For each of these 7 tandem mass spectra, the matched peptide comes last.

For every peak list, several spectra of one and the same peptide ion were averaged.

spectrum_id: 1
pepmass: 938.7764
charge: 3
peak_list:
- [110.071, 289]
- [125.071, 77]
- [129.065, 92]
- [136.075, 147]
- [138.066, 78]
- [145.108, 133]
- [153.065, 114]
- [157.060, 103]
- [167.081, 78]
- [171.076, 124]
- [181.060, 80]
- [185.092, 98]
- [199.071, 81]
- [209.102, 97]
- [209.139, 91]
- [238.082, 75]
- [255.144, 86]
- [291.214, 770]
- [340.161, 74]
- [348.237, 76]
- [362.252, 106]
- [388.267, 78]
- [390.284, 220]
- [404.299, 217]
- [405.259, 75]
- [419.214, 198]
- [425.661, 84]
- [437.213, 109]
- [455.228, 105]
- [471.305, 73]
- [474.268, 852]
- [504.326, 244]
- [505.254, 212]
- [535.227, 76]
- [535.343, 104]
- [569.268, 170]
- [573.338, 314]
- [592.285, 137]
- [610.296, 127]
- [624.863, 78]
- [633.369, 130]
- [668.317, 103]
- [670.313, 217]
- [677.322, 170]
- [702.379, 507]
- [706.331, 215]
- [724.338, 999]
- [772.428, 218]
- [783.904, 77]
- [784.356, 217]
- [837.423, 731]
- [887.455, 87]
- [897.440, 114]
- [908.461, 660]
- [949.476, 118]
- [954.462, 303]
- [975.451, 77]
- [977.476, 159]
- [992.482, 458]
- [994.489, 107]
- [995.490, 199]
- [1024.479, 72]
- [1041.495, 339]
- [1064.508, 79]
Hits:
#1 (itraq4)-YNTSNLASSSTTESSVSGLNTNEAHV: 0.99
Mods: an iTRAQ 4-plex tag on the N-terminus; Chemical formula: C112[13C]3H184N33[15N]O48; Theoretical neutral mass: 2813.3073 Da; Order taken from the database: Y1-S4, S9-V16, E23-A24, H25-V26
Ions assigned: 110.071 (Imm-H), 136.075 (Imm-Y), 145.108 (cleaved tag), 209.102 (internal AH), 255.144 (y2), 437.213 (y4-H2O), 455.228 (y4), 505.254 (b3-H2O), 569.268 (y5), 592.285 (b4-H2O), 610.296 (b4), 670.313 (y6), 706.331 (b5-H2O), 724.338 (b5), 784.356 (y7), 837.423 (b6), 897.440 (y8), 908.461 (b7), 954.462 (y9), 977.476 (b8-H2O), 995.490 (b8), 1024.479 (y10-NH3), 1041.495 (y10), 1064.508 (b9-H2O)

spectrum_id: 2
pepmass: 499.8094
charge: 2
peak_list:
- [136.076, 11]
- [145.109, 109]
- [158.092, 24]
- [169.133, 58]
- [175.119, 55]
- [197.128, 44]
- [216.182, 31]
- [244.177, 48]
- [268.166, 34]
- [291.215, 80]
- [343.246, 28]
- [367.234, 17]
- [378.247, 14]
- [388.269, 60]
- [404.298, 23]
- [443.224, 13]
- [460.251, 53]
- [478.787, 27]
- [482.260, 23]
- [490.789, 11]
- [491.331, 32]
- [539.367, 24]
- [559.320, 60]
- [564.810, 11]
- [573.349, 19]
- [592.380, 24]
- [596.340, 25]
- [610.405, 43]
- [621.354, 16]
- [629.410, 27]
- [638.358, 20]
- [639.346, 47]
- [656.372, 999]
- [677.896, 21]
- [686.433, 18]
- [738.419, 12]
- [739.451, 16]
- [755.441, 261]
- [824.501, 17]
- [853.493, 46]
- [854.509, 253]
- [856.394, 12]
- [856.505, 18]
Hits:
#1 (itraq4)-VVPVAVDR: 0.99
Mods: an iTRAQ 4-plex tag on the N-terminus; Chemical formula: C42[13C]3H79N12[15N]O12; Theoretical neutral mass: 997.6042 Da; Order taken from the database: V6-D7
Ions assigned: 145.109 (cleaved tag), 158.092 (y1-NH3), 169.133 (internal VP-CO), 175.119 (y1), 197.128 (internal VP), 216.182 (a1), 244.177 (b1), 268.166 (internal PVA), 343.246 (b2), 367.234 (internal VPVA), 443.224 (y4-NH3), 460.251 (y4), 482.260 (internal PVAVD), 539.367 (b4), 559.320 (y5), 610.405 (b5), 638.358 (y6-H2O), 639.346 (y6-NH3), 656.372 (y6), 738.419 (y7-NH3), 755.441 (y7), 824.501 (b7)

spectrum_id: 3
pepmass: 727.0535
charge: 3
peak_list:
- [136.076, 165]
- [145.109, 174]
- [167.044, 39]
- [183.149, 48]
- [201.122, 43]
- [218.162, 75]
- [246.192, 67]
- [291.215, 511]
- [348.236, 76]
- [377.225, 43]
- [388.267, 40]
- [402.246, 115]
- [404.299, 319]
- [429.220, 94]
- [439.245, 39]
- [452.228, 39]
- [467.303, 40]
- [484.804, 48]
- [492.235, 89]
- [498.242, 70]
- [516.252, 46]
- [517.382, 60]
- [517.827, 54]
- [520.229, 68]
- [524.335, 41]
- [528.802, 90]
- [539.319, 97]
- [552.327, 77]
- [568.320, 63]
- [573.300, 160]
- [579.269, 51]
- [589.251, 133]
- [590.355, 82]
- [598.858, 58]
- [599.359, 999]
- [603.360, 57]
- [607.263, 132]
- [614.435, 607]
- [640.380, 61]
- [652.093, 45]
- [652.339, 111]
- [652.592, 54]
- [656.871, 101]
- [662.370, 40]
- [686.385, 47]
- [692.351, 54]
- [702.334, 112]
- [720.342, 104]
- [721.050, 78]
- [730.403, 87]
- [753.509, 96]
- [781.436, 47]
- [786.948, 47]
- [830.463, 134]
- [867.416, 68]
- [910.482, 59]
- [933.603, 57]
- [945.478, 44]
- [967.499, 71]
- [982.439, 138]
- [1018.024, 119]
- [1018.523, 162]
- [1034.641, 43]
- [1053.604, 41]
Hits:
#1 (itraq4)-TNC(cam)SLFDYTYRPILK(itraq4): 0.99
Mods: an iTRAQ 4-plex tag on the N-terminus, carbamidomethylation on C3 and an iTRAQ 4-plex tag on K15; Chemical formula: C94[13C]6H155N23[15N]2O27S; Theoretical neutral mass: 2178.1387 Da; Order taken from the database: Y10-R11
Ions assigned: 136.076 (Imm-Y), 145.109 (cleaved tag), 201.122 (internal SL), 218.162 (a1), 291.215 (y1), 404.299 (y2), 467.303 (y6++), 492.235 (a3), 517.382 (y3), 517.827 (y7++), 520.229 (b3), 579.269 (a4), 589.251 (b4-H2O), 590.355 (y8-H2O++), 599.359 (y8++), 607.263 (b4), 614.435 (y4), 656.871 (y9++), 692.351 (a5), 702.334 (b5-H2O), 720.342 (b5), 721.050 (precursor-H2O+++), 730.403 (y10++), 753.509 (y5-NH3), 786.948 (y11++), 830.463 (y12++), 867.416 (b6), 910.482 (y13++), 933.603 (y6), 967.499 (y14++), 982.439 (b7), 1034.641 (y7)

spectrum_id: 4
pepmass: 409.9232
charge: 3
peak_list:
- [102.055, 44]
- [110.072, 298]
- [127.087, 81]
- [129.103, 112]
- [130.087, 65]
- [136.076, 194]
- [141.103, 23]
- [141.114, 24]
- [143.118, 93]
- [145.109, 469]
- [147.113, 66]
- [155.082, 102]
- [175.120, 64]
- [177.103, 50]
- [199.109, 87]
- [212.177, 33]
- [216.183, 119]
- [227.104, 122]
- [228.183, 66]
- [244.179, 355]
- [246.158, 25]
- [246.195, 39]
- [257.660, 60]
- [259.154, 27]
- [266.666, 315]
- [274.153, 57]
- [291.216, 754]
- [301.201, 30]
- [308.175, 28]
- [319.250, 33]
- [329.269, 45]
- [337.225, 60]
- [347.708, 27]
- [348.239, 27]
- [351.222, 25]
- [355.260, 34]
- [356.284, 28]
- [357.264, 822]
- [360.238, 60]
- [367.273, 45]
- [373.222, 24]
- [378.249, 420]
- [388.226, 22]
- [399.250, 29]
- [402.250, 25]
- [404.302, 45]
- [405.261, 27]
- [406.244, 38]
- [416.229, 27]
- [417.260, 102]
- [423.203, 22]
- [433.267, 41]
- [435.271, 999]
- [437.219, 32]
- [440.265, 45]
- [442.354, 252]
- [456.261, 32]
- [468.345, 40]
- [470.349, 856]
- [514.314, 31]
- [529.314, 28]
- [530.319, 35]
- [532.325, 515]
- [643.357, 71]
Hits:
#1 (itraq4)-VLLPEPGSK(itraq4): 0.99
Mods: an iTRAQ 4-plex tag on the N-terminus and an iTRAQ 4-plex tag on K9; Chemical formula: C51[13C]6H98N12[15N]2O15; Theoretical neutral mass: 1226.7478 Da; Order taken from the database: P4-E5
Ions assigned: 102.055 (Imm-E), 127.087 (internal PG-CO), 145.109 (cleaved tag), 155.082 (internal PG), 199.109 (internal PE-CO), 216.183 (a1), 227.104 (internal PE), 244.179 (b1), 257.660 (y4-H2O++), 266.666 (y4++), 291.216 (y1), 329.269 (a2), 357.264 (b2), 360.238 (y2-H2O), 378.249 (y2), 417.260 (y3-H2O), 435.271 (y3), 442.354 (a3), 470.349 (b3), 514.314 (y4-H2O), 532.325 (y4), 643.357 (y5-H2O)

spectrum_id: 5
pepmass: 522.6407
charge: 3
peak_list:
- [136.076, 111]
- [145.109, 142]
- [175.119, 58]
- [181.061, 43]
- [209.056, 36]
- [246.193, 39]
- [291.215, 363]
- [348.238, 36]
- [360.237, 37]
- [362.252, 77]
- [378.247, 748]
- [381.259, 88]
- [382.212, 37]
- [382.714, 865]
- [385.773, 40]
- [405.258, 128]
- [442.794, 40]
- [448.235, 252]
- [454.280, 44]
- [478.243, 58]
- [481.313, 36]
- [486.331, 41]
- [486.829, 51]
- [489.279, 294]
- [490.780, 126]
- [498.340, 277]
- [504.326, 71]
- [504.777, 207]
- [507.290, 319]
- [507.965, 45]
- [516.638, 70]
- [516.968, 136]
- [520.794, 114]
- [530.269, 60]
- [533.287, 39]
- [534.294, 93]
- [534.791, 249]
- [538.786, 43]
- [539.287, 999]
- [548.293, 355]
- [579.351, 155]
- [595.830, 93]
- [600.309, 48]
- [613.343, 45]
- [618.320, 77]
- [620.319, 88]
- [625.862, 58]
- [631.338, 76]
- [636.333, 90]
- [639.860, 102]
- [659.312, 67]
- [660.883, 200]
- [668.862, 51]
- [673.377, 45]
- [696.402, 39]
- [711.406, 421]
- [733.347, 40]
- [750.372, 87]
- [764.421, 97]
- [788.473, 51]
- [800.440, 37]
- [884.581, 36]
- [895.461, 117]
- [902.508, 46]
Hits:
#1 (itraq4)-TYC(cam)LNK(itraq4)PLIR: 0.99
Mods: an iTRAQ 4-plex tag on the N-terminus, carbamidomethylation on C3 and an iTRAQ 4-plex tag on K6; Chemical formula: C65[13C]6H120N18[15N]2O17S; Theoretical neutral mass: 1564.9003 Da; Order taken from the database: C3-L4, P7-L8
Ions assigned: 136.076 (Imm-Y), 145.109 (cleaved tag), 175.119 (y1), 385.773 (y5++), 442.794 (y6++), 481.313 (y4-NH3), 498.340 (y4), 516.638 (precursor-H2O+++), 516.968 (precursor-NH3+++), 534.791 (b6++), 579.351 (y8++), 639.860 (b8++), 660.883 (y9++), 696.402 (b9++), 884.581 (y6)

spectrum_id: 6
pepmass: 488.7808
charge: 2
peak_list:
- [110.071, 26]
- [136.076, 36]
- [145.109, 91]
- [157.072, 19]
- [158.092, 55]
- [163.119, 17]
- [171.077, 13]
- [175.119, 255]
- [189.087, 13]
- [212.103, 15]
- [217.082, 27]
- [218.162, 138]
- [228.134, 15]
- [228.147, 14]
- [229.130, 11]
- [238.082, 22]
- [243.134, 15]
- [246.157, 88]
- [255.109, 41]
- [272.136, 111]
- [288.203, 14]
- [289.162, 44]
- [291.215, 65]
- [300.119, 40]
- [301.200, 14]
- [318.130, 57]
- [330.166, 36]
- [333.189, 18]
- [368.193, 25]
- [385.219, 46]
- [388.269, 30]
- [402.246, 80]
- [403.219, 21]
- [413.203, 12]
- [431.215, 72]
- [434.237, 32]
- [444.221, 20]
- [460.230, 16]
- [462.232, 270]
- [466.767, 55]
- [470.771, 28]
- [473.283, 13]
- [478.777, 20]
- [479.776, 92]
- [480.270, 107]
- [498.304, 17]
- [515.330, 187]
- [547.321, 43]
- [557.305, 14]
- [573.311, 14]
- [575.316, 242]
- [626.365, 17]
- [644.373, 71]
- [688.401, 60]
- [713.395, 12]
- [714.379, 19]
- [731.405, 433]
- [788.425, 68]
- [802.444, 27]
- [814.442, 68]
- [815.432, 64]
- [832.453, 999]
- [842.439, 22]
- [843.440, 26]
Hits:
#1 (itraq4)-TSEIINR: 0.99
Mods: an iTRAQ 4-plex tag on the N-terminus; Chemical formula: C38[13C]3H73N12[15N]O14; Theoretical neutral mass: 975.5471 Da; Order taken from the database: none
Ions assigned: 145.109 (cleaved tag), 158.092 (y1-NH3), 175.119 (y1), 189.087 (internal SE-CO), 217.082 (internal SE), 218.162 (a1), 228.134 (internal IN), 243.134 (internal EI), 246.157 (b1), 272.136 (y2-NH3), 289.162 (y2), 330.166 (internal SEI), 333.189 (b2), 385.219 (y3-NH3), 402.246 (y3), 434.237 (a3), 444.221 (b3-H2O), 462.232 (b3), 479.776 (precursor-H2O++), 480.270 (precursor-NH3++), 498.304 (y4-NH3), 515.330 (y4), 547.321 (a4), 557.305 (b4-H2O), 575.316 (b4), 626.365 (y5-H2O), 644.373 (y5), 688.401 (b5), 713.395 (y6-H2O), 714.379 (y6-NH3), 731.405 (y6), 802.444 (b6)

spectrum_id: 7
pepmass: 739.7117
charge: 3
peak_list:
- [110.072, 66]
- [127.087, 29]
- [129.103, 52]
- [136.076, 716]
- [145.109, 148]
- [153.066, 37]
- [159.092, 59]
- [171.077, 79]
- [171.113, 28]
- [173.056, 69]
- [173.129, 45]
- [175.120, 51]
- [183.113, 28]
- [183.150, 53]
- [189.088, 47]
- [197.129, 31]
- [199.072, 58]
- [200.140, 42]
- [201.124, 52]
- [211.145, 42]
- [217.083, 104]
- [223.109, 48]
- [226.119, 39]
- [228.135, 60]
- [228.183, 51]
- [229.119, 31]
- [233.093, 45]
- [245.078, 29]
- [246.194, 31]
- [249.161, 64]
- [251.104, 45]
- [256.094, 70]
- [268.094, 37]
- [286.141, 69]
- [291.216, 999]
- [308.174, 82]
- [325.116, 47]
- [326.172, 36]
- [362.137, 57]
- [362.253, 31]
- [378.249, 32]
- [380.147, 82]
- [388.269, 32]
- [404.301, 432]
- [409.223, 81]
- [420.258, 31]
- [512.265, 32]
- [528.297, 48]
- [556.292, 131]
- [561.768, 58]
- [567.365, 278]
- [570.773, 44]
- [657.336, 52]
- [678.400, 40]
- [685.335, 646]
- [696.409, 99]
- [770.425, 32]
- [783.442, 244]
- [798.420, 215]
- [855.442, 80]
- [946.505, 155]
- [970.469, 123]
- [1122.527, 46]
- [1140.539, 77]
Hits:
#1 (itraq4)-YTFEIGDTSLYSEYIK(itraq4): 0.99
Mods: an iTRAQ 4-plex tag on the N-terminus and an iTRAQ 4-plex tag on K16; Chemical formula: C98[13C]6H153N19[15N]2O32; Theoretical neutral mass: 2216.1133 Da; Order taken from the database: T8-L10
Ions assigned: 136.076 (Imm-Y), 145.109 (cleaved tag), 171.077 (internal TS-H2O), 171.113 (internal IG), 173.056 (internal GD), 173.129 (internal SL-CO), 183.113 (internal SL-H2O), 189.088 (internal TS), 199.072 (internal DT-H2O), 201.124 (internal SL), 217.083 (internal DT), 223.109 (internal YS-CO), 233.093 (internal YS-H2O), 251.104 (internal YS), 286.141 (internal IGD), 291.216 (y1), 308.174 (b1), 362.137 (internal YSE-H2O), 380.147 (internal YSE), 404.301 (y2), 409.223 (b2), 528.297 (a3), 556.292 (b3), 567.365 (y3), 657.336 (a4), 678.400 (y4-H2O), 685.335 (b4), 696.409 (y4), 770.425 (a5), 783.442 (y5), 798.420 (b5), 855.442 (b6), 946.505 (y6), 970.469 (b7), 1140.539 (b9-H2O)

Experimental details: Sampled organism(s): Plasmodium falciparum. Precursor fragmentation: HCD.